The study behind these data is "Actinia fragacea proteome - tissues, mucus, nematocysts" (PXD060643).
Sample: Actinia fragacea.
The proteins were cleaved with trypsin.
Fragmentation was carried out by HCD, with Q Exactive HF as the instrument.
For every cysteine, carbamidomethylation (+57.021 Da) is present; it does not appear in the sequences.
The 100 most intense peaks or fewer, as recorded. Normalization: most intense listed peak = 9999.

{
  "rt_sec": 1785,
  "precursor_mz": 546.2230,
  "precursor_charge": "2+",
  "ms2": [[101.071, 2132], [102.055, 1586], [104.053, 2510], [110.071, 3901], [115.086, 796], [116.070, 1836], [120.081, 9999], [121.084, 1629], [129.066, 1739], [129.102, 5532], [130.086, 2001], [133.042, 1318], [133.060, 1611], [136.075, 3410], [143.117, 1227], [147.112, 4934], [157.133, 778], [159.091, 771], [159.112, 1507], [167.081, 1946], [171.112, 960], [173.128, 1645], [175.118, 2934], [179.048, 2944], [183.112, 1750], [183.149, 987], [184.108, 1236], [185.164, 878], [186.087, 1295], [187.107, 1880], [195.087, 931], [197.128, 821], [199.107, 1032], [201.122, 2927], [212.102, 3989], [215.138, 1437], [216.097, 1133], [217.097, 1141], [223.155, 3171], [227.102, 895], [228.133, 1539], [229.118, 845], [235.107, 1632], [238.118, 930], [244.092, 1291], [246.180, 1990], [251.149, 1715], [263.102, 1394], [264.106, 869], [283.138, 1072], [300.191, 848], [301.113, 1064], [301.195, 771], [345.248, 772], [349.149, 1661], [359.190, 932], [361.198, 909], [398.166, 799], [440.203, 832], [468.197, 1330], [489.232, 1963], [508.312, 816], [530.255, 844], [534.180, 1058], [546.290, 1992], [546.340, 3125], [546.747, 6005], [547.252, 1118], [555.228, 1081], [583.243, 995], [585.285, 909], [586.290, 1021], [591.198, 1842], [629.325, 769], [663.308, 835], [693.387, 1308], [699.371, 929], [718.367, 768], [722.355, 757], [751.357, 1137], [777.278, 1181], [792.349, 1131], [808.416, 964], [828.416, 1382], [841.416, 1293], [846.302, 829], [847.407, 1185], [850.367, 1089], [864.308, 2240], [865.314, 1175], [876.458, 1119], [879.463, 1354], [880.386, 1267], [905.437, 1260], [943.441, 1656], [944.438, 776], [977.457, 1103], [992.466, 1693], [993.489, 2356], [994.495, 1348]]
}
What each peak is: {"179.048": "y1 +C", "534.180": "y4 +HSM", "591.198": "y5 +G", "777.278": "y6 +W", "864.308": "y7 +S", "129.066": "b2 +GA", "228.133": "b3 +V", "846.302": "y7-18", "101.071": "a2", "104.053": "imm. M", "110.071": "imm. H", "133.042": "imm. C(cam)", "159.091": "imm. W", "865.314": "y7 isotope"}
Plausible peptides: {"GAVSWGHSMC": 0.90}
Mods: only the fixed ones | Explained intensity: 15% | Backbone bonds with an ion: 6 of 9 | Observed mass: 1090.431 Da | Order not fixed by the main ion series: G1-A2, H7-M9